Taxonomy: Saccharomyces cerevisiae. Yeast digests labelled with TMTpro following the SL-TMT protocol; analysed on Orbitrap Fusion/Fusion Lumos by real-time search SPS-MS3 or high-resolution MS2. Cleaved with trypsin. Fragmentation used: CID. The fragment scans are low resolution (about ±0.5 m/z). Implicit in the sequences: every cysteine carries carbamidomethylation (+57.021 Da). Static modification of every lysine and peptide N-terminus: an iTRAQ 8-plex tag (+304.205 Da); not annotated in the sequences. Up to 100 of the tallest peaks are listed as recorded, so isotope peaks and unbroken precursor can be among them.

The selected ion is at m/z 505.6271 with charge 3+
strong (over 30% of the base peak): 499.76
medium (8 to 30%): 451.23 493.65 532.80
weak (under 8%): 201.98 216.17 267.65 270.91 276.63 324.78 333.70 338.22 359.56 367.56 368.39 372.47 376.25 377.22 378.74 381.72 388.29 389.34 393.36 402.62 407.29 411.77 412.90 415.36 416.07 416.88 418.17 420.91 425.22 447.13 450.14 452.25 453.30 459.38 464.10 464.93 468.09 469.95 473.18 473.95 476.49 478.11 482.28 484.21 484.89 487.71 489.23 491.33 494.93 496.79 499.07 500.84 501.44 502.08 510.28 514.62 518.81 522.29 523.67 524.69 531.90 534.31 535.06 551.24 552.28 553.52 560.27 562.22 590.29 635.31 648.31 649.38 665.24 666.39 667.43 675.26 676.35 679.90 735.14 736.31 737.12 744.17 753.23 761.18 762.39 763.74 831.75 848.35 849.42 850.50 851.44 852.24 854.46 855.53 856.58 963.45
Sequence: AADLSSNTK, 0.99
PTMs: only the fixed ones; Formula: C50[13C]14H111N17[15N]2O22; Calculated mass: 1513.8561 Da; Error: +2.2 ppm; Intensity explained: 74%; Cleavages seen: 4 of 8; Protein: ATP synthase subunit J, mitochondrial (ATP18, P81450); Measured neutral mass: 1513.859 Da; Residues whose order the peaks leave open: A1-S5
Ions assigned: precursor-H2O+++ at 499.76 | b8++ at 532.80 | y1 at 451.23 | y2 at 552.28 | b7-H2O++ at 473.18 | b5++ at 381.72 | y3++ at 333.70 | b7++ at 482.28 | y4-H2O++ at 368.39 | y4++ at 377.22 | b5 at 762.39 | b6 at 849.42 | y1 isotope at 452.25 | b6 isotope at 850.50